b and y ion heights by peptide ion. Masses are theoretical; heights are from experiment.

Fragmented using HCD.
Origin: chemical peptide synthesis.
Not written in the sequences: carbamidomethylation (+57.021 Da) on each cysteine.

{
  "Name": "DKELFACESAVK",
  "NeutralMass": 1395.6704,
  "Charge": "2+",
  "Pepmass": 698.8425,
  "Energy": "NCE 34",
  "x": [147.113,244.129,246.181,317.218,373.172,404.250,486.256,533.293,576.255,633.324,641.329,693.324,704.361,764.361,911.429,993.435,1024.513,1151.504,1153.556],
  "height": [0.53,0.58,0.19,0.18,0.82,0.30,0.28,0.14,0.03,0.13,0.09,0.37,0.07,0.78,1.00,0.03,0.60,0.04,0.55],
  "ann": ["y1","b2","y2","y3","b3","y4","b4","y5","b10^2+","b5","y11^2+","y6","b6","y7","y8","b8","y9","b10","y10"]
}

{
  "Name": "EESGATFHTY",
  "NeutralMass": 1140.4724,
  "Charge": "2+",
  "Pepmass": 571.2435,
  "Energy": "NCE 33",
  "x": [182.081,259.092,283.129,334.656,346.124,370.174,420.188,442.201,567.256,668.304,739.341,796.362,883.394,1012.437],
  "height": [0.13,0.42,0.21,0.02,0.02,0.02,1.00,0.03,0.32,0.77,0.35,0.48,0.76,0.02],
  "ann": ["y1","b2","y2","y5^2+","b3","y6^2+","y3","y8^2+","y4","y5","y6","y7","y8","y9"]
}

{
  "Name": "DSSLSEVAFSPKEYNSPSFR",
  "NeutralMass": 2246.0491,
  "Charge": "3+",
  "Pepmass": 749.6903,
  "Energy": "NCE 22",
  "x": [175.119,203.066,290.098,403.182,490.214,506.272,593.304,612.804,619.257,656.320,707.347,718.325,729.854,765.373,789.362,814.907,879.428,922.944,936.431,979.486,1023.002],
  "height": [0.03,0.15,0.12,0.09,0.06,0.06,0.05,0.18,0.04,0.28,0.07,0.09,0.24,0.54,0.05,0.30,0.37,1.00,0.11,0.29,0.32],
  "ann": ["y1","b2","b3","b4","b5","y4","y5","y10^2+","b6","y11^2+","y6","b7","y12^2+","y13^2+","b8","y14^2+","y15^2+","y16^2+","b9","y17^2+","y18^2+"]
}

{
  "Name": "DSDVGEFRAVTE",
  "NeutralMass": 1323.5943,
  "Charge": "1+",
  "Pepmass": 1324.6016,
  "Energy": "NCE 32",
  "x": [249.108,318.093,417.162,474.183,575.315,603.226,722.383,750.294,851.426,906.395,908.447,977.432,1007.516,1076.501,1122.543,1177.548,1209.575],
  "height": [0.03,0.09,0.05,0.04,0.05,0.09,0.37,0.03,0.01,0.12,0.07,0.04,1.00,0.03,0.05,0.06,0.60],
  "ann": ["y2","b3","b4","b5","y5","b6","y6","b7","y7","b8","y8","b9","y9","b10","y10","b11","y11"]
}

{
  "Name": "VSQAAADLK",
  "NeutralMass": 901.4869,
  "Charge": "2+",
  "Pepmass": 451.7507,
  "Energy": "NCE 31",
  "x": [147.113,187.108,259.153,260.197,294.671,315.166,358.701,375.224,386.203,402.217,446.261,517.298,588.335,716.394,803.426],
  "height": [0.24,0.28,0.04,0.89,0.01,0.04,0.02,0.26,0.05,0.02,0.28,0.52,1.00,0.30,0.84],
  "ann": ["y1","b2","y5^2+","y2","y6^2+","b3","y7^2+","y3","b4","y8^2+","y4","y5","y6","y7","y8"]
}

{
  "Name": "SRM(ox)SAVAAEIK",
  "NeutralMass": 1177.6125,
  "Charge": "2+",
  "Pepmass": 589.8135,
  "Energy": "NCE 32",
  "x": [147.113,244.140,260.197,324.660,360.179,389.239,391.176,395.697,460.219,460.277,516.761,531.314,630.382,648.313,701.419,719.350,788.451,790.388,919.430,935.487,1032.514],
  "height": [0.53,0.02,0.64,0.02,0.10,0.06,0.01,0.13,0.08,0.05,0.01,0.08,0.02,0.12,0.03,0.17,0.04,0.24,1.00,0.04,0.21],
  "ann": ["y1","b2","y2","b6^2+","b7^2+","y3","b3","b8^2+","b9^2+","y4","b10^2+","y5","y6","b6","y7","b7","y8","b8","b9","y9","b10"]
}

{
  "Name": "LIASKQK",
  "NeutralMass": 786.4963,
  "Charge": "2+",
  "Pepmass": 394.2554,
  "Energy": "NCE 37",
  "x": [147.113,227.175,275.171,403.266,490.298,561.336,674.420],
  "height": [0.25,0.23,0.44,0.25,0.33,1.00,0.23],
  "ann": ["y1","b2","y2","y3","y4","y5","y6"]
}